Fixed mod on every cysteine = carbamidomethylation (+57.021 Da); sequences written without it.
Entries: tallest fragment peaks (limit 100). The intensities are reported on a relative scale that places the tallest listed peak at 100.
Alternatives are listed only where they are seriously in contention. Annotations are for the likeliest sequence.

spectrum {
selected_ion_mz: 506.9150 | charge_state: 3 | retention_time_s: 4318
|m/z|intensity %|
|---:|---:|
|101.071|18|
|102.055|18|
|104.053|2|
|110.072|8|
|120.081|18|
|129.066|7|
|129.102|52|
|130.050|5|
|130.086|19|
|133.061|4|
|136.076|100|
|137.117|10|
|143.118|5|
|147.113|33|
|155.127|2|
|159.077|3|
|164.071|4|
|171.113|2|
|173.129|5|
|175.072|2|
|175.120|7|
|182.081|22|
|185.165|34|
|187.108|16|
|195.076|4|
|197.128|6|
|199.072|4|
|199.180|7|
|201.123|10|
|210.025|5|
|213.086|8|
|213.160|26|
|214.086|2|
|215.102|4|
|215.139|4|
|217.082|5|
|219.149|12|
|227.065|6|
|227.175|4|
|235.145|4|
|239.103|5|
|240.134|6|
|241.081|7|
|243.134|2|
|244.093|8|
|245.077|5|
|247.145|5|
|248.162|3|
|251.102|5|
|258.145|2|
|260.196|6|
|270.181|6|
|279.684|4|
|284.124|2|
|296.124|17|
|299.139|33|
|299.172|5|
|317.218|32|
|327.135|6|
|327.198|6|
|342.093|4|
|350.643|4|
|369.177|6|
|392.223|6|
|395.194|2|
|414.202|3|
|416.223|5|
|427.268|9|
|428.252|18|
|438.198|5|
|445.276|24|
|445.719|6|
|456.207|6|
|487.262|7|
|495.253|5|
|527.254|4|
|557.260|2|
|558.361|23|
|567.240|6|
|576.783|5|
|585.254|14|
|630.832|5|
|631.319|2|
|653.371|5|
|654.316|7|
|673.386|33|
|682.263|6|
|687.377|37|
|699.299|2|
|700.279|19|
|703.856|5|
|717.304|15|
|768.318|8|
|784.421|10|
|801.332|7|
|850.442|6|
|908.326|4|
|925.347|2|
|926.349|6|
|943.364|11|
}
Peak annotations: Q immonium (101.071) | a1 (102.055) | y1-H2O (129.102) | y1-NH3 (130.086) | y1 (147.113) | b2-H2O (241.081) | y2 (260.196) | y5++ (279.684) | int(LQG) (299.172) | y3 (317.218) | b6-H2O++ (350.643) | b3-H2O (369.177) | y7-H2O++ (392.223) | y4-H2O (427.268) | y4-NH3 (428.252) | y4 (445.276) | b4-H2O (456.207) | y5 (558.361) | b5-H2O (585.254) | y6 (673.386) | b6-H2O (700.279) | y7-NH3 (784.421) | b8-H2O (943.364)
Assignment: EEKSEDQDLQGLK (prob. 99%)
PTMs: none
Formula: C62H103N17O27
Bonds covered: 6 of 12
Protein: Methyl-CpG-binding protein 2 (MECP2, P51608)
Protein positions: 10-22
Species: Homo sapiens
Neutral mass: 1517.723 Da
Stretches of unproven order: E1-Q7

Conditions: organism=Homo sapiens. Sample details: material: prostate tissue (FFPE); method: Super-SILAC spike-in, Q Exactive; extract: whole cell protein extract, FASP, SAX fractionated. The peptides come from proteins digested with trypsin. Fragmentation was done with HCD.